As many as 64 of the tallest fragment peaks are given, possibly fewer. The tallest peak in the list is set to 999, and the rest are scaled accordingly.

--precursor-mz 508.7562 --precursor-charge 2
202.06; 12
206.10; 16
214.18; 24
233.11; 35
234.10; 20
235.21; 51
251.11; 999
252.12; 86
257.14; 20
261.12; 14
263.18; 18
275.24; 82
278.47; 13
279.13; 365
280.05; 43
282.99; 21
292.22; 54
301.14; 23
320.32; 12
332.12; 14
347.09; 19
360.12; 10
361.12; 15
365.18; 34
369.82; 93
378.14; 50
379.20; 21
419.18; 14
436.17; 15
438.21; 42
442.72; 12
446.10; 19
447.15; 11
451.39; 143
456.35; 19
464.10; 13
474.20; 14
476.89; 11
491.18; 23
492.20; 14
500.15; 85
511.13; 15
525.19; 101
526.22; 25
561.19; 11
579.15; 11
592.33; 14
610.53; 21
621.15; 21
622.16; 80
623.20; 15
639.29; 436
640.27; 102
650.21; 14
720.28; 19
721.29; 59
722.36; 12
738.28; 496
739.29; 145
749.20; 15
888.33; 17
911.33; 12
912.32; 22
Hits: {"DYVNSYKK": "99%"}
Mods: none; Matched intensity: 77%; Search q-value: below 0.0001; Taxon: Bacillus subtilis; Observed mass: 1015.498 Da
Interpreted peaks: 251.11 is a2, 738.28 is y6, 639.29 is y5, 279.13 is b2, 739.29 is y6 M+1, 451.39 is y7++, 640.27 is y5 M+1, 525.19 is y4, 369.82 is y6++, 275.24 is y2, 622.16 is y5-NH3, 721.29 is y6-NH3, 378.14 is b3, 438.21 is y3, 526.22 is y4 M+1, 621.15 is y5-H2O, 623.20 is y5-NH3 M+1, 722.36 is y6-NH3 M+1

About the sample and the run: The sample under study is from Bacillus subtilis subsp. subtilis NCIB 3610 = ATCC 6051 = DSM 10. Recorded for this sample: strain: NCIB 3610; material: pellicle biofilm cells; time: 28 h. Digestion: trypsin. Fragmentation technique: HCD. MS2 resolution: low (0.5 m/z tolerance).